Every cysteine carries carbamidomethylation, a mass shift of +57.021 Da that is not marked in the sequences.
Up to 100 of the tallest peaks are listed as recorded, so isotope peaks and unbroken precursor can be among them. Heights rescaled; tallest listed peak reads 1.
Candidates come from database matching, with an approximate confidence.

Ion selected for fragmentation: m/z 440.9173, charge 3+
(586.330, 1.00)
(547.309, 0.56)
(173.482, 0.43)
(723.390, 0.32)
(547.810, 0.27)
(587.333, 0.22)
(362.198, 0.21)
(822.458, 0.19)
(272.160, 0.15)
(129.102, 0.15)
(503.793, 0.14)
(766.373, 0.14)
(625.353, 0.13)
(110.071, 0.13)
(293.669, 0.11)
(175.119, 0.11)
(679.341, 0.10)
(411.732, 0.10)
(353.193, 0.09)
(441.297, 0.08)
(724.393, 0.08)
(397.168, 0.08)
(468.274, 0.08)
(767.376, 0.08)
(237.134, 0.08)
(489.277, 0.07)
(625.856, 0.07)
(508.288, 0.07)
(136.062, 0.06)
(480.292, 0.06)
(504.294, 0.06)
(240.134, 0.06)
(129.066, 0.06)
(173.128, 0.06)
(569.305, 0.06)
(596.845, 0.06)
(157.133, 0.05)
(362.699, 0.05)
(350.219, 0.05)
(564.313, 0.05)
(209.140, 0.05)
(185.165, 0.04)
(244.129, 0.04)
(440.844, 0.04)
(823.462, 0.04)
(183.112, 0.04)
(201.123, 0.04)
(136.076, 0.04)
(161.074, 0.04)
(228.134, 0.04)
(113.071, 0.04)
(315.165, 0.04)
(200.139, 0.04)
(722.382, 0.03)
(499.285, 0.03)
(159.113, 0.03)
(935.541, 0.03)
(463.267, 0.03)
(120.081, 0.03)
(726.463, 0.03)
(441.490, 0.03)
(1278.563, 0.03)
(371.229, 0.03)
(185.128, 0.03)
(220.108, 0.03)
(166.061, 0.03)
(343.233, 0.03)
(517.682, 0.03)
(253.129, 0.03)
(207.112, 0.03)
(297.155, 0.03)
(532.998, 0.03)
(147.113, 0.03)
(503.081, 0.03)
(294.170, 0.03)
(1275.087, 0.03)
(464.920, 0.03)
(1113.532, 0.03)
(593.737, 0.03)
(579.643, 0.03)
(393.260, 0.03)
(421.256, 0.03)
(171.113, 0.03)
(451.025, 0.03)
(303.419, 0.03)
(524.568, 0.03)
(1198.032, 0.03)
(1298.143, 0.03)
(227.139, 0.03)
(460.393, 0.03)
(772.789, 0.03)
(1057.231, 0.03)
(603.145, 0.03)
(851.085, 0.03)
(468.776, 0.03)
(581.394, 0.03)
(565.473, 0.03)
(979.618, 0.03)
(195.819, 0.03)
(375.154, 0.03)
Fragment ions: 110.071 [imm H], 129.066 [b2], 157.133 [int AI-CO], 173.128 [int SL-CO], 175.119 [y1], 183.112 [int SL-H2O], 185.128 [int AI], 200.139 [a3], 201.123 [int SL], 209.140 [int VH-CO], 228.134 [b3], 237.134 [int VH], 244.129 [int GVS], 272.160 [int SAI], 293.669 [y6^2], 294.170 [y6^2 isotope], 297.155 [b4-H2O], 315.165 [b4], 350.219 [int IVH], 353.193 [y7-H2O^2], 362.198 [y7^2], 362.699 [y7^2 isotope], 371.229 [int VSAI], 411.732 [y8^2], 421.256 [int AIVH], 468.274 [y9^2], 468.776 [y9^2 isotope], 489.277 [y5], 499.285 [b6], 503.793 [y10^2], 504.294 [y10^2 isotope], 547.309 [y11^2], 547.810 [y11^2 isotope], 569.305 [y6-NH3], 586.330 [y6], 587.333 [y6 isotope], 596.845 [y12^2], 625.353 [y13^2], 625.856 [y13^2 isotope], 723.390 [y7], 724.393 [y7 isotope], 822.458 [y8], 823.462 [y8 isotope], 935.541 [y9]
Matches:
1) AGVSAIVHPGGSLR: firm, 99%
Modified residues: none | Monoisotopic mass: 1319.7310 Da | Cleavages seen: 10 of 13 | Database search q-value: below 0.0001 | Order taken from the database: G10-L13

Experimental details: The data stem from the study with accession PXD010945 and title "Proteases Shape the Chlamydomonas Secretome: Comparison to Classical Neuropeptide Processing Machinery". Sample: Chlamydomonas reinhardtii. Sample details: material: soluble secretome of mating gametes; extract: SDS-PAGE gel slice, tryptic digest. The protein sample was treated with trypsin for digestion. How were the spectra acquired? On Orbitrap Fusion, using HCD.